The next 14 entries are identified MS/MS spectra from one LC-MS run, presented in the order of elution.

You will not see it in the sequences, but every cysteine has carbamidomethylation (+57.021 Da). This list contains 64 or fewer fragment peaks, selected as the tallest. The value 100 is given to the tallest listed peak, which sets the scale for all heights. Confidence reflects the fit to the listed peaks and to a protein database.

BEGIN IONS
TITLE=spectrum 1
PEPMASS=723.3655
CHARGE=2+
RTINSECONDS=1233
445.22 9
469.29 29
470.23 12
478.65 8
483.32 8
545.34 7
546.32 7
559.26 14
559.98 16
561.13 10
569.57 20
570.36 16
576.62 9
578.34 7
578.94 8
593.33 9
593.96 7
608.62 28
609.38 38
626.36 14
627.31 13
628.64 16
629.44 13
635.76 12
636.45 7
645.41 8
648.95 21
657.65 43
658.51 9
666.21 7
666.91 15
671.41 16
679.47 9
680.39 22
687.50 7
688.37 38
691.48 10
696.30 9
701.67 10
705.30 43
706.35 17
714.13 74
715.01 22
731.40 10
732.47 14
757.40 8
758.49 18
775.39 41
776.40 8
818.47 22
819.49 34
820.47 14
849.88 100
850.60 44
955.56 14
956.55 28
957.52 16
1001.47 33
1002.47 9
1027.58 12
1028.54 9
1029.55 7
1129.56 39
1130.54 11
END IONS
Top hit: SRESVESPEQKGL
Match confidence: high
Mass error: +0.5 ppm | Share of listed intensity explained: 26% | Backbone bonds with an ion: 5 of 12 | Order not fixed by the main ion series: S1-V5, P8-E9, K11-L13
Ions assigned: y4+ = 445.22, b5+ = 559.26, y6+ = 671.41, b6+ = 688.37, p-H2O++ = 714.13, b7-H2O+ = 757.40, y7+ = 758.49, b7+ = 775.39, b7+ iso1 = 776.40, b9+ = 1001.47, b9+ iso1 = 1002.47, b10+ = 1129.56, b10+ iso1 = 1130.54

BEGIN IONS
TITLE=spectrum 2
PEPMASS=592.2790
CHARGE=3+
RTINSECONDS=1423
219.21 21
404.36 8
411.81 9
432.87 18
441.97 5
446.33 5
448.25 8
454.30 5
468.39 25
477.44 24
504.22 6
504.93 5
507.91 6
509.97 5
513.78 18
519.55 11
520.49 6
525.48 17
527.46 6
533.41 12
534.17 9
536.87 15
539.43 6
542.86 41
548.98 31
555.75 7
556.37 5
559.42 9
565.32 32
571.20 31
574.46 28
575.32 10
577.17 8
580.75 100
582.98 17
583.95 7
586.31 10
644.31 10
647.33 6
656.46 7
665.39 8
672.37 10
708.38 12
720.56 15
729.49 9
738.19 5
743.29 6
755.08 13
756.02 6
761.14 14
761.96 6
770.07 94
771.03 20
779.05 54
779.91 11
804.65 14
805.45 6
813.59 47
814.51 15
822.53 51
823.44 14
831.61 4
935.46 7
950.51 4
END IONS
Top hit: EHRLECGANDM[Oxidation]KVSL
Match confidence: high
Mass error: +0.8 ppm | Share of listed intensity explained: 46% | Backbone bonds with an ion: 10 of 14 | Order not fixed by the main ion series: E1-H2, R3-E5, D10-M11
Ions assigned: y2+ = 219.21, y7++ = 411.81, b7-H2O++ = 432.87, b7++ = 441.97, y4+ = 446.33, b8-H2O++ = 468.39, b8++ = 477.44, b9-H2O++ = 525.48, b14+++ = 548.98, y10++ = 555.75, b10-H2O++ = 582.98, p-H2O+++ = 586.31, b5-H2O+ = 647.33, y6+ = 708.38, b12++ = 729.49, y13++ = 755.08, b13-H2O++ = 770.07, b13++ = 779.05, b14-H2O++ = 813.59, b14++ or y7+ = 822.53, b8-H2O+ = 935.46, y9+ = 950.51

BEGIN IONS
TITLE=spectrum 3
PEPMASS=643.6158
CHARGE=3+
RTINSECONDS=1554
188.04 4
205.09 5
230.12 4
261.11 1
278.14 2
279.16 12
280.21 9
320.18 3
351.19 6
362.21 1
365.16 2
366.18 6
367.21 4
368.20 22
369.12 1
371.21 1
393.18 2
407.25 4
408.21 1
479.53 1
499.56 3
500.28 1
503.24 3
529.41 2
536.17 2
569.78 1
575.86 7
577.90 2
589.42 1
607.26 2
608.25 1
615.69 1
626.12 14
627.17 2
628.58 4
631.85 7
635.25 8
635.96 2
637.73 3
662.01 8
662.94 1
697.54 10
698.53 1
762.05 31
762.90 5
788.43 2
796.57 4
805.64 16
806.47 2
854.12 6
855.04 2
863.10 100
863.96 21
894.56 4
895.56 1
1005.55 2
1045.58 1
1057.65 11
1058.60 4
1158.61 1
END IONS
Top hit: SGPRCQQGSGHGIAESDW
Match confidence: fairly high
Mass error: +1.3 ppm | Share of listed intensity explained: 48% | Backbone bonds with an ion: 5 of 17 | Order not fixed by the main ion series: S1-I13
Ions assigned: y1+ = 205.09, y2+ = 320.18, y3+ = 407.25, y3+ iso1 = 408.21, p-H2O+++ = 637.73, b13++ = 662.01, b14++ = 697.54, b15++ = 762.05, b16++ = 805.64, b17-H2O++ = 854.12, b17++ = 863.10

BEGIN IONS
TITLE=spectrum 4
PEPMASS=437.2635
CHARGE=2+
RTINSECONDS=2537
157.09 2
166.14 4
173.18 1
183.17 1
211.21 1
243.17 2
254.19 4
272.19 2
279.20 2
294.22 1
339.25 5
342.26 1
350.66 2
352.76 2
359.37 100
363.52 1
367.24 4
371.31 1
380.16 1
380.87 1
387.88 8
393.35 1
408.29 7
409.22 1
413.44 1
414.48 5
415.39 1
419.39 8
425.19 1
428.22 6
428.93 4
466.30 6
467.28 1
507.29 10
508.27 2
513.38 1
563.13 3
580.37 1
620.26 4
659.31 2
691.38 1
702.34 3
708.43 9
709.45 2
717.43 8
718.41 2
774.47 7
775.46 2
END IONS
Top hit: VGPLVNKF
Match confidence: high
Mass error: +0.5 ppm | Share of listed intensity explained: 78% | Backbone bonds with an ion: 6 of 7 | Order not fixed by the main ion series: N6-K7
Ions assigned: y1+ = 166.14, b3+ = 254.19, a4+ = 339.25, y6++ = 359.37, b4+ = 367.24, y7++ = 387.88, y3+ = 408.29, y3+ iso1 = 409.22, p-H2O++ = 428.22, b5+ = 466.30, b5+ iso1 = 467.28, y4+ = 507.29, y4+ iso1 = 508.27, y5+ = 620.26, b7+ = 708.43, b7+ iso1 = 709.45, y6+ = 717.43, y6+ iso1 = 718.41, y7+ = 774.47, y7+ iso1 = 775.46

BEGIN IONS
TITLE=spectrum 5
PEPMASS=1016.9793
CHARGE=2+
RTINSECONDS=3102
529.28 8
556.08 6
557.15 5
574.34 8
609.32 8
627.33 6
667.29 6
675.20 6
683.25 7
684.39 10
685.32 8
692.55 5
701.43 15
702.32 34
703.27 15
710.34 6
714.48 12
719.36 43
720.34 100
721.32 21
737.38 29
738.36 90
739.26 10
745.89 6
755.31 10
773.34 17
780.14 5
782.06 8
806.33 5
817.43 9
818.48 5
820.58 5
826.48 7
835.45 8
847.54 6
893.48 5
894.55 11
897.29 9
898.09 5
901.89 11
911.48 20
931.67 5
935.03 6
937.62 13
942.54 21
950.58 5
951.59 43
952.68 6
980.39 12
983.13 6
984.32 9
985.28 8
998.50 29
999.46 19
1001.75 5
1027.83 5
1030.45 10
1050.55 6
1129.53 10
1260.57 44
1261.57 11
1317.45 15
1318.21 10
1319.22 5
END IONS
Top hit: ETEITAQPDGGKTENCAVL
Match confidence: fairly high
Mass error: +1.1 ppm | Share of listed intensity explained: 18% | Backbone bonds with an ion: 4 of 18 | Order not fixed by the main ion series: E1-T5, A6-Q7, P8-K12, T13-V18
Ions assigned: b5+ = 574.34, b6-H2O+ = 627.33, b7-H2O+ = 755.31, b7+ = 773.34, y7+ = 806.33, y17++ or b17++ = 901.89, b18++ = 951.59, y10-H2O+ = 1030.45, y12+ = 1260.57, y12+ iso1 = 1261.57

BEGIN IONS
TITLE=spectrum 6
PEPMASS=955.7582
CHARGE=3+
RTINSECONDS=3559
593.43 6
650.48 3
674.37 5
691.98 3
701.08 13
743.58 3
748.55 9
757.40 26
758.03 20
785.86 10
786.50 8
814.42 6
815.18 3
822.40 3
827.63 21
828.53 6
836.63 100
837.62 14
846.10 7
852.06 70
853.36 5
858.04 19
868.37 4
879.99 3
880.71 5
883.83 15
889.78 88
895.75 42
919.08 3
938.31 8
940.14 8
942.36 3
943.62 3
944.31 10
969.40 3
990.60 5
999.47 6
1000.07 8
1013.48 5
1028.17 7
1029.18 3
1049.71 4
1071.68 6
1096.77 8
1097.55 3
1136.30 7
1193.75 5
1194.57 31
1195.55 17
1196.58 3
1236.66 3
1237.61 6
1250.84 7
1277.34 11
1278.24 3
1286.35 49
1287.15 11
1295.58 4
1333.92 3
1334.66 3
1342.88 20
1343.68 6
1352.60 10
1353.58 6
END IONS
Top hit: HEASEDCISRGGTLGTPQTGSENDALY
Match confidence: high
Mass error: +0.3 ppm | Share of listed intensity explained: 51% | Backbone bonds with an ion: 12 of 26 | Order not fixed by the main ion series: H1-I8, R10-T13, P17-Q18, E22-A25
Ions assigned: b13++ = 701.08, b14-H2O++ = 748.55, b14++ = 757.40, b15++ = 785.86, b16-H2O++ = 827.63, b16++ = 836.63, b25+++ = 858.04, y8+ = 868.37, b26+++ = 895.75, y18++ = 919.08, b18-H2O++ = 940.14, b8+ = 942.36, y9+ = 969.40, b19++ = 999.47, b20++ = 1028.17, b21++ = 1071.68, y11+ = 1194.57, y11+ iso1 = 1195.55, b25++ = 1286.35, y12+ = 1295.58, b26++ = 1342.88, y13+ = 1352.60, y13+ iso1 = 1353.58

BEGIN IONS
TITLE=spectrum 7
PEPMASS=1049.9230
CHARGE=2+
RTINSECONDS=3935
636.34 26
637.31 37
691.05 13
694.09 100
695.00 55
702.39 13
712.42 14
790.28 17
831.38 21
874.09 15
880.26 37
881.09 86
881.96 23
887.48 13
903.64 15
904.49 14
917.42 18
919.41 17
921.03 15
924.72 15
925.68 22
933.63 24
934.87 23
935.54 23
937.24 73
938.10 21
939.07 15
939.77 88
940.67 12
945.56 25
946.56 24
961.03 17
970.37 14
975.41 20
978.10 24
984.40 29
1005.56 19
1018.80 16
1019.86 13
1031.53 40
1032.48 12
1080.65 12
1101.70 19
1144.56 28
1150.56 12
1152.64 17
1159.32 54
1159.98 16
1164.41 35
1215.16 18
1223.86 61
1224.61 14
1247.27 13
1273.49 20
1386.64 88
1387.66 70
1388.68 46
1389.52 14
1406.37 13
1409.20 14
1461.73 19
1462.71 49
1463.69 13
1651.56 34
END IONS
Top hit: VCDGDKDCVDGSDEVGCVL
Match confidence: fairly high
Mass error: +1.2 ppm | Share of listed intensity explained: 8% | Backbone bonds with an ion: 4 of 18 | Order not fixed by the main ion series: V1-D7, C8-D10, G11-D13, E14-V15, G16-L19
Ions assigned: b13++ = 712.42, b7+ = 790.28, y9-H2O+ = 917.42, y9+ = 935.54, b10+ = 1164.41, b15+ = 1651.56

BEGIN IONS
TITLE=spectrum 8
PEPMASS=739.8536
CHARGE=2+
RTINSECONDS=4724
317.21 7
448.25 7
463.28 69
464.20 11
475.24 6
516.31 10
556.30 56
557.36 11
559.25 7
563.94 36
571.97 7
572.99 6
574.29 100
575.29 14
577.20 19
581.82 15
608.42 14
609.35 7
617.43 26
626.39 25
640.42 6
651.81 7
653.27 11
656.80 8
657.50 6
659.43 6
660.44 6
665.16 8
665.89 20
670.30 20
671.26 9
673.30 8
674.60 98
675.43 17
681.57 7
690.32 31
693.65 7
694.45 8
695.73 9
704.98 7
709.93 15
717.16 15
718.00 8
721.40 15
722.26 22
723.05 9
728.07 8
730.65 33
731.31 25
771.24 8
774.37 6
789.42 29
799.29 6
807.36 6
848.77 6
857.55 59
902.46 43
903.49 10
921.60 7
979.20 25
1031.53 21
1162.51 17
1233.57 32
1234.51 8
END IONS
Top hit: CDAKQSVIEMANL
Match confidence: high
Mass error: +1.5 ppm | Share of listed intensity explained: 36% | Backbone bonds with an ion: 8 of 12 | Order not fixed by the main ion series: C1-K4, Q5-S6
Ions assigned: y3+ = 317.21, y4+ = 448.25, b4+ = 475.24, b9++ = 516.31, y5-H2O+ = 559.25, y5+ = 577.20, b10++ = 581.82, b11++ = 617.43, b6-NH3+ or y6-NH3+ = 673.30, b12++ = 674.60, y6+ = 690.32, p-H2O++ = 730.65, y7+ = 789.42, b8+ = 902.46, b8+ iso1 = 903.49, b9+ = 1031.53, b10+ = 1162.51, b11+ = 1233.57, b11+ iso1 = 1234.51

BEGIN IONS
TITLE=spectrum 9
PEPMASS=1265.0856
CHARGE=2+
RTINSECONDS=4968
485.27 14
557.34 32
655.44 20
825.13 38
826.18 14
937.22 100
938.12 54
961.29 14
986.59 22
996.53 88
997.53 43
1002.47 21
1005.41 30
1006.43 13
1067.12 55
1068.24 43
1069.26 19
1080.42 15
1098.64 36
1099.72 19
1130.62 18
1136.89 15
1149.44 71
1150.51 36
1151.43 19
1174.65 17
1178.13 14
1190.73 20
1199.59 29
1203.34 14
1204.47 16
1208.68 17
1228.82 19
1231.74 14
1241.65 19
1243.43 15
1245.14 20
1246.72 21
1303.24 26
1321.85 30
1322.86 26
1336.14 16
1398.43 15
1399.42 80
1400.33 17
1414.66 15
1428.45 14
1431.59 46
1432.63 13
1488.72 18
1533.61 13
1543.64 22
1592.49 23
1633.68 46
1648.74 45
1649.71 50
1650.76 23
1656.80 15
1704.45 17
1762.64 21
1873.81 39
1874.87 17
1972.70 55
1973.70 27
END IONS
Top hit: ARAADCEVEQWDSDEPIPAKEL
Match confidence: high
Mass error: +3.0 ppm | Share of listed intensity explained: 23% | Backbone bonds with an ion: 9 of 21 | Order not fixed by the main ion series: A1-D5, C6-V8, W11-D12, S13-D14, P16-I17, P18-E21
Ions assigned: b5+ = 485.27, y5+ = 557.34, b9+ = 1002.47, y18++ or y10-H2O+ = 1080.42, y10+ = 1098.64, y10+ iso1 = 1099.72, b10+ = 1130.62, b21++ = 1199.59, b12-NH3+ = 1414.66, b12+ = 1431.59, b12+ iso1 = 1432.63, b14+ = 1633.68, y14+ = 1656.80, b15+ = 1762.64, b17+ = 1972.70, b17+ iso1 = 1973.70

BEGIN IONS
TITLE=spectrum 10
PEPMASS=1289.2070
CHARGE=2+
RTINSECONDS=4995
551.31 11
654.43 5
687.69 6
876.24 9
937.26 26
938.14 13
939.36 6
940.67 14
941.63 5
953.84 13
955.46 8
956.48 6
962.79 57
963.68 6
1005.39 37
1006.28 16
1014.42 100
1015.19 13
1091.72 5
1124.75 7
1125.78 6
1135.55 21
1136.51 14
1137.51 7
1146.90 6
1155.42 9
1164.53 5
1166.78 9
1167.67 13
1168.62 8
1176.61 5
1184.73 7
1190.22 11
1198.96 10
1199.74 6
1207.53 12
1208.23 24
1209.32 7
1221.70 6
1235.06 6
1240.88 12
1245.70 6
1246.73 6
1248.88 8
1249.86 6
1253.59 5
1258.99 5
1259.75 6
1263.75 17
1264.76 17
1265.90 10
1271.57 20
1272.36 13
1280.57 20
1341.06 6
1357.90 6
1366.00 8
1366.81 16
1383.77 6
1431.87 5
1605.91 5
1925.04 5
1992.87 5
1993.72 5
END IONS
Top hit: VVKVIDRLSRDELVKFEPGQSY
Match confidence: fairly high
Mass error: +1.2 ppm | Share of listed intensity explained: 44% | Backbone bonds with an ion: 9 of 21 | Order not fixed by the main ion series: K3-D6, R7-R10, D11-E12, L13-V14, F16-E17, P18-Q20
Ions assigned: y5+ = 551.31, b6+ = 654.43, b15++ = 876.24, y8+ = 955.46, y8+ iso1 = 956.48, y16++ = 962.79, b17-H2O++ = 1005.39, b17++ = 1014.42, b20++ = 1155.42, b10+ = 1166.78, y10+ = 1167.67, y10+ iso1 = 1168.62, y20++ = 1190.22, b21++ = 1198.96, b11-H2O+ = 1263.75, b11-NH3+ = 1264.76, b11-NH3+ iso1 = 1265.90, b14-NH3+ = 1605.91

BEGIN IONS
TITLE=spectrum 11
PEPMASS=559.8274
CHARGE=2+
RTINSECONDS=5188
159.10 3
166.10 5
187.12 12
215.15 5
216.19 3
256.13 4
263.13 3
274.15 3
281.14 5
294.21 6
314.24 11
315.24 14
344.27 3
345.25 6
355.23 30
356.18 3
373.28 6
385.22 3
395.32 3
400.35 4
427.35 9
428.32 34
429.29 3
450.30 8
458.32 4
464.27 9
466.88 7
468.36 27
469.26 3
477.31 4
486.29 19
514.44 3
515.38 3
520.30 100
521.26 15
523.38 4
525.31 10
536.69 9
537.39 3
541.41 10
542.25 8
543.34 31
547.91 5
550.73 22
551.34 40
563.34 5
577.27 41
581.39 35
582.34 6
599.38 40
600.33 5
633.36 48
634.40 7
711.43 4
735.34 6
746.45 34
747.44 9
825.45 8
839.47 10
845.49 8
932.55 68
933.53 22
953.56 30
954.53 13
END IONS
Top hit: SVSVLLPEKF
Match confidence: high
Mass error: +1.7 ppm | Share of listed intensity explained: 65% | Backbone bonds with an ion: 7 of 9 | Order not fixed by the main ion series: S1-V2, P7-E8
Ions assigned: a2+ = 159.10, y1+ = 166.10, b2+ = 187.12, b3-H2O+ = 256.13, b3+ = 274.15, y2+ = 294.21, a4+ = 345.25, b4-H2O+ = 355.23, b4+ = 373.28, y8++ = 466.88, b5-H2O+ or b9-H2O++ = 468.36, b5+ = 486.29, y4+ = 520.30, y4+ iso1 = 521.26, p-H2O++ = 550.73, b6-H2O+ = 581.39, b6-H2O+ iso1 = 582.34, b6+ = 599.38, b6+ iso1 = 600.33, y5+ = 633.36, y5+ iso1 = 634.40, y6+ = 746.45, y6+ iso1 = 747.44, b8+ = 825.45, y7+ = 845.49, y8+ = 932.55, y8+ iso1 = 933.53, b9+ = 953.56, b9+ iso1 = 954.53

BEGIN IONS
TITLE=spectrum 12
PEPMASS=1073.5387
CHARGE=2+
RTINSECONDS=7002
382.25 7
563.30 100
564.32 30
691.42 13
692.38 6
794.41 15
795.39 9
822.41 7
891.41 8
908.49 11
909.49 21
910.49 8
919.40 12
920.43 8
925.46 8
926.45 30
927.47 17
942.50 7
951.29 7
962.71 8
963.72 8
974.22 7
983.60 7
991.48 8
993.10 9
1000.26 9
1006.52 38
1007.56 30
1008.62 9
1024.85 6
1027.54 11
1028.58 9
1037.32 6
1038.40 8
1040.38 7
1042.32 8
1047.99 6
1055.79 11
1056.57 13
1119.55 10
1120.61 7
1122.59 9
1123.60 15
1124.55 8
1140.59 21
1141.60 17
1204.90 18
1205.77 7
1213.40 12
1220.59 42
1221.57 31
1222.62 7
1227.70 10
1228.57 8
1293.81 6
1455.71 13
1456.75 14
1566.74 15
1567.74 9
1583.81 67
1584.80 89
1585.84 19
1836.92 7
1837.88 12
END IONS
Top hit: NLPETANSVTLSDLQPGVQY
Match confidence: fairly high
Mass error: +1.8 ppm | Share of listed intensity explained: 63% | Backbone bonds with an ion: 7 of 19 | Order not fixed by the main ion series: N1-V9, D13-L14, P16-V18, Q19-Y20
Ions assigned: y5+ = 563.30, y5+ iso1 = 564.32, y6+ = 691.42, y6+ iso1 = 692.38, b9-H2O+ = 908.49, b9-NH3+ = 909.49, b9-NH3+ iso1 = 910.49, y8+ = 919.40, y8+ iso1 = 920.43, b9+ = 926.45, b9+ iso1 = 927.47, y9+ = 1006.52, y9+ iso1 = 1007.56, b10+ = 1027.54, y10+ = 1119.55, y10+ iso1 = 1120.61, b11-H2O+ = 1122.59, b11-NH3+ = 1123.60, b11-NH3+ iso1 = 1124.55, b11+ = 1140.59, b11+ iso1 = 1141.60, y11+ = 1220.59, y11+ iso1 = 1221.57, b12+ = 1227.70, b12+ iso1 = 1228.57, b14+ = 1455.71, b14+ iso1 = 1456.75, b15-NH3+ = 1566.74, b15-NH3+ iso1 = 1567.74, b15+ = 1583.81, b18+ = 1836.92

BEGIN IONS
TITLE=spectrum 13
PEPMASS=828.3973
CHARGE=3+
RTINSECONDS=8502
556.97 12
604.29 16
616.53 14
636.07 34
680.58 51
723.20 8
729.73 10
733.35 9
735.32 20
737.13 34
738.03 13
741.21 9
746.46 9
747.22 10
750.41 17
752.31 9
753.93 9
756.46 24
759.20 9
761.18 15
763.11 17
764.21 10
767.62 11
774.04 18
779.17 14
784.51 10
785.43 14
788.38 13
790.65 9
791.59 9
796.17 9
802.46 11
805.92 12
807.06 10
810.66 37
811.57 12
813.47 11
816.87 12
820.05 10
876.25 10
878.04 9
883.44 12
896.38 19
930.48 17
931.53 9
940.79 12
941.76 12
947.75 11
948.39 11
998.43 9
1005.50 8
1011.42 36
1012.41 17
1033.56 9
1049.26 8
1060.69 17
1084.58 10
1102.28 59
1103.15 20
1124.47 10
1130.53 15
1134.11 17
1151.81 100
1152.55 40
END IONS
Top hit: [Gln->pyro-Glu]-QIDPHSGLVTVTGALDYEEGHVY
Match confidence: high
Mass error: +1.9 ppm | Share of listed intensity explained: 42% | Backbone bonds with an ion: 11 of 22 | Order not fixed by the main ion series: Q1-G7, L8-V9, T10-T12, G13-A14, E19-G20
Ions assigned: y5+ = 604.29, b12++ = 616.53, b13-H2O++ = 636.07, b14++ = 680.58, y6+ = 733.35, b15++ = 737.13, y16++ = 883.44, y7+ = 896.38, b9+ = 930.48, b9+ iso1 = 931.53, y8+ = 1011.42, y8+ iso1 = 1012.41, b20++ = 1033.56, b21++ = 1102.28, y9+ = 1124.47, b22++ = 1151.81

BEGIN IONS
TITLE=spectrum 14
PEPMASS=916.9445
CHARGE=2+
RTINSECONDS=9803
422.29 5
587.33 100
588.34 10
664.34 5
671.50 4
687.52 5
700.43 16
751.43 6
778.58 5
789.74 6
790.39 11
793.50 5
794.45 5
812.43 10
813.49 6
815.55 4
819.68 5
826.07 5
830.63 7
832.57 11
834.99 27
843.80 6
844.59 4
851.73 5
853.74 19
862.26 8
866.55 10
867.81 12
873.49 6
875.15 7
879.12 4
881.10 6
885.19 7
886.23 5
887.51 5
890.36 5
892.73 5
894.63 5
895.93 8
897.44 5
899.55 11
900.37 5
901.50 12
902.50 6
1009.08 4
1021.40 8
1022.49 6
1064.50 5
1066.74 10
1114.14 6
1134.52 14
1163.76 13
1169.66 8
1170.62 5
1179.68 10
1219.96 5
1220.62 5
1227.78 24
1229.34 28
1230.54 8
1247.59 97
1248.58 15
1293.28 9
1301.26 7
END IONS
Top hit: ELELEVVDLEGAASDPF
Match confidence: fairly high
Mass error: +0.9 ppm | Share of listed intensity explained: 8% | Backbone bonds with an ion: 2 of 16 | Order not fixed by the main ion series: E1-V7, D8-E10, G11-F17
Ions assigned: y7+ = 664.34, b7-H2O+ = 794.45, b7+ = 812.43, b7+ iso1 = 813.49, a8+ = 899.55, y10+ = 1021.40, b10+ = 1169.66, b10+ iso1 = 1170.62

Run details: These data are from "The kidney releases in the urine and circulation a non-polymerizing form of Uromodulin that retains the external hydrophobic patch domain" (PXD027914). The material is from Homo sapiens. Sample conditions: method: Orbitrap Fusion Lumos, chymotrypsin digest, CID. The proteins underwent chymotrypsin digestion. Precursors were fragmented using CID. Fragment tolerance: 0.5 m/z.